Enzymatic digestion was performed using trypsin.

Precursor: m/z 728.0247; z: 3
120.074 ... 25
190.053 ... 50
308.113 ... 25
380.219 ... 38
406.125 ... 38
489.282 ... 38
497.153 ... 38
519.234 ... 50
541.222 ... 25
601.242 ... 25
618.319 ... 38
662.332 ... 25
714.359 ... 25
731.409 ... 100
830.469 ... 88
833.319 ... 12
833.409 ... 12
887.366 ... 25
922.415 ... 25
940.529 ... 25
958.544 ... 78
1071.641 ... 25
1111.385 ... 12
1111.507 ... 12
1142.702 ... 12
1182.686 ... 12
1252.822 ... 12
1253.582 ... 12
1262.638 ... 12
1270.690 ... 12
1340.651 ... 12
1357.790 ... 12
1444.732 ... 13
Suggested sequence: [Acetyl]-M[Oxidation]FC[Carbamidomethyl]LQSSQALQVLENSLR 90%
PTMs: acetylation on the N-terminus, oxidation on M1 and carbamidomethylation on C3 | Error: -1.6 ppm | Cleavages seen: 8 of 17
Annotation: 489.282 -> y4, 618.319 -> y5, 731.409 -> y6, 830.469 -> y7, 958.544 -> y8, 1270.690 -> y11, 190.053 -> b1, 497.153 -> b3, 940.529 -> y8-H2O